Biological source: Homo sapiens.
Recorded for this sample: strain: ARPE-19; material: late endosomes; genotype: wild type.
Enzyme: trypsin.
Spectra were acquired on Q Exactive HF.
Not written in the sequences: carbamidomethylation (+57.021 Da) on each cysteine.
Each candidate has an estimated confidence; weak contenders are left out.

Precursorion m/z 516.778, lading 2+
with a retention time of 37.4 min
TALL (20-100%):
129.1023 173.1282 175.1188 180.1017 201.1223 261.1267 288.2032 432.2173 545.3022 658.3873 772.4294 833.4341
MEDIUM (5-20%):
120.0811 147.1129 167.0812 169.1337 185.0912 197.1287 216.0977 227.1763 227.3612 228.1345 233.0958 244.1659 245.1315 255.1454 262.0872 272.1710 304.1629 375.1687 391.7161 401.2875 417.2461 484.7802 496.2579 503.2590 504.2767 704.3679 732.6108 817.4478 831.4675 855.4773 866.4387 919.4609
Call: LM[+15.9949]NLLQER
Confidence in the match: confident, 99%
PTMs: oxidation on M2
Molecular formula: C43H77N13O14S
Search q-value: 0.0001
Source protein: Cytospin-B (SPECC1, Q5M775)
Organism: Homo sapiens
Stretches of unproven order: none
Peak labels:
175.1188  y1
197.1287  b2-CH4SO
261.1267  b2
304.1629  y2
375.1687  b3
432.2173  y3
484.7802  prec-CH4SO 2+
545.3022  y4
658.3873  y5
772.4294  y6
919.4609  y7